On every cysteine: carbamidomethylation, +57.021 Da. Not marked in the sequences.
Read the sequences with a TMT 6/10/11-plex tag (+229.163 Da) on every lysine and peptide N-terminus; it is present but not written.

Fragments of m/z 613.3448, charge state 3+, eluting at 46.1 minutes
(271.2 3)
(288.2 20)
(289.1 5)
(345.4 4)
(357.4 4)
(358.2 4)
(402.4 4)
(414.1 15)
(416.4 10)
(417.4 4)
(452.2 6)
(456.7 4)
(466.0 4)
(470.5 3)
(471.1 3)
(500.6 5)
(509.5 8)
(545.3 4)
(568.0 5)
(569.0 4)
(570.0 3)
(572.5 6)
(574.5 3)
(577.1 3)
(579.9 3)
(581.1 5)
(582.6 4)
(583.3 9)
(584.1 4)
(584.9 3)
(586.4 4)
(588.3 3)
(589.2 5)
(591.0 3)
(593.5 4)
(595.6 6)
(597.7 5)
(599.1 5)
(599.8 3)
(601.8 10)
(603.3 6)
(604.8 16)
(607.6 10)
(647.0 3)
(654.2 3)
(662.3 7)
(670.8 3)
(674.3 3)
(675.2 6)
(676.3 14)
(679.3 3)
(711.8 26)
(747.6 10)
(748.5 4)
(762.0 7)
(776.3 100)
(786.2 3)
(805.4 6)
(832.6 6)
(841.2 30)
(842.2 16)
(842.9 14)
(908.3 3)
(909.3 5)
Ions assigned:
288.2	y2 +LR
747.6	y10 2+
416.4	b3 2+ +DKE
583.3	b6 2+ +VSF
676.3	b7 2+ +W
711.8	b8 2+ +A
776.3	b9 2+ +E
607.6	precursor-H2O 3+
Suggested sequence: DKEVSFWAELR 99%
PTMs: only the fixed ones
Molecular formula: C79[13C]8H134N18[15N]2O23
Calculated mass: 1837.0140 Da
Precursor error: -0.8 ppm
Bond coverage: 6 of 10
Protein match: Carboxylesterase 1D (Ces1d, Q8VCT4)
Residues: 539-549
Precursor neutral mass: 1837.013 Da

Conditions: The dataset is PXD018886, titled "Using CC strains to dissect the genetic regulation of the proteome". Sample organism: Mus musculus. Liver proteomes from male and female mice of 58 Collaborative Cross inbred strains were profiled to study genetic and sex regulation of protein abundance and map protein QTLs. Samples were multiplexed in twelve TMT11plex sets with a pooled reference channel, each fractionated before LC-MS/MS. Conditions of this sample: material: liver; strain: Collaborative Cross inbred strains (mixed); mixed: 10 Collaborative Cross mice of both sexes plus pooled reference channel. The enzyme used for digestion was trypsin. Acquisition: CID on Orbitrap Fusion Lumos. Fragments were measured at unit resolution, so match them within 0.5 m/z.